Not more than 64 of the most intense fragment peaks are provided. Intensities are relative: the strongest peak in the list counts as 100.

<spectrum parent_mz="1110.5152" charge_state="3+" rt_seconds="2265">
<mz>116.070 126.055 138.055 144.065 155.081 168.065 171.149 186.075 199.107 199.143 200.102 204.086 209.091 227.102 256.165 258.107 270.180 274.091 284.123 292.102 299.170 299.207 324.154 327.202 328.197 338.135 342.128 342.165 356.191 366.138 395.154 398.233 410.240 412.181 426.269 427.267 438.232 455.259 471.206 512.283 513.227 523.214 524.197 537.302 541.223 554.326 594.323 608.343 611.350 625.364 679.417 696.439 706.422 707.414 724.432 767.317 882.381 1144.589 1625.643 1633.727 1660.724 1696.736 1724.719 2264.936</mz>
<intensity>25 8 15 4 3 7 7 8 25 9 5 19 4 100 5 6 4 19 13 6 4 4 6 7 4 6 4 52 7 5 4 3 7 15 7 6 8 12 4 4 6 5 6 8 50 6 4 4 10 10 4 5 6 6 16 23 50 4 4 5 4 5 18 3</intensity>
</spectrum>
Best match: VVAQGVGIPEDSIFTM[+15.9949]ADRGEC[+57.0215]VPGEQEPEP
P(correct): 0.90
Other possibilities: nothing close
PTMs: oxidation on M16 and carbamidomethylation on C22; Chemical formula: C141H221N37O52S2; Explained intensity: 66%; Bonds covered: 10 of 30; Species: Homo sapiens; Neutral mass: 3328.524 Da; Order not shown by the fragments: Q4-G5, P9-V23, P24-Q27, P29-E30
Peak identities:
m/z 116.07: y1
m/z 155.08: PG internal
m/z 171.15: a2
m/z 199.14: b2
m/z 200.10: AQ internal
m/z 227.10: y2-H2O
m/z 258.11: EQ internal
m/z 270.18: b3
m/z 284.12: PGE internal
m/z 299.17: VAQ internal
m/z 324.15: y3-H2O
m/z 327.20: GVGI internal
m/z 342.13: PED internal
m/z 342.17: y3
m/z 356.19: VAQG internal
m/z 412.18: PGEQ internal
m/z 427.27: a5
m/z 438.23: b5-NH3
m/z 455.26: b5
m/z 471.21: y4
m/z 537.30: b6-NH3
m/z 541.22: PGEQE internal
m/z 554.33: b6
m/z 594.32: b7-NH3
m/z 611.35: b7
m/z 696.44: a8
m/z 706.42: b8-H2O
m/z 724.43: b8
m/z 767.32: y7-H2O
m/z 882.38: y8

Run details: organism=Homo sapiens. How were the ions fragmented? By HCD.